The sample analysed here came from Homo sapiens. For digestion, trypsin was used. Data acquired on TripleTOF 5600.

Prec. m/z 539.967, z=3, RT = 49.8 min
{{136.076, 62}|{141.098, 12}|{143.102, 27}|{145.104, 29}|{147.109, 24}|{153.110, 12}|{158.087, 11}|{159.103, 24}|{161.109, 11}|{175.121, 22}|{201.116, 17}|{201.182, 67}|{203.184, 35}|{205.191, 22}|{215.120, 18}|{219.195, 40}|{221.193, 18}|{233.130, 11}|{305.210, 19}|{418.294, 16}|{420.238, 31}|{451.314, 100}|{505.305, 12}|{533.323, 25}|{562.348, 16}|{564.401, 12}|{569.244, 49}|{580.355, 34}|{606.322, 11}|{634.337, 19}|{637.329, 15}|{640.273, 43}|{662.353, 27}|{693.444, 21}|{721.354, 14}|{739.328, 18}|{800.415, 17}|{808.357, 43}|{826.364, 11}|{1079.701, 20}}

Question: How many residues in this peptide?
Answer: The peptide is 9 residues long.

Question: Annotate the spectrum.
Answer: 305.210 [intact tag], 451.314 [y1], 562.348 [y2-H2O], 569.244 [b2], 580.355 [y2], 640.273 [b3], 693.444 [y3], 739.328 [b4], 808.357 [b5-H2O], 826.364 [b5]

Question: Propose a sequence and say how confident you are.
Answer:
1. [iTRAQ8plex]-C[Methylthio]DAVSVLEK[iTRAQ8plex] - 98%

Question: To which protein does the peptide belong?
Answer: Cytoplasmic dynein 1 light intermediate chain 2 (DYNC1LI2, O43237), residues 234 to 242.

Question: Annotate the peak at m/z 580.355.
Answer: Ion: y2. m/z: 580.355. Corresponds to the last 2 residues (EK), charge 1+.

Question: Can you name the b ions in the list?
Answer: b2, b3, b4 and b5.

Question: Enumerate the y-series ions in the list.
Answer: y1, y2 and y3.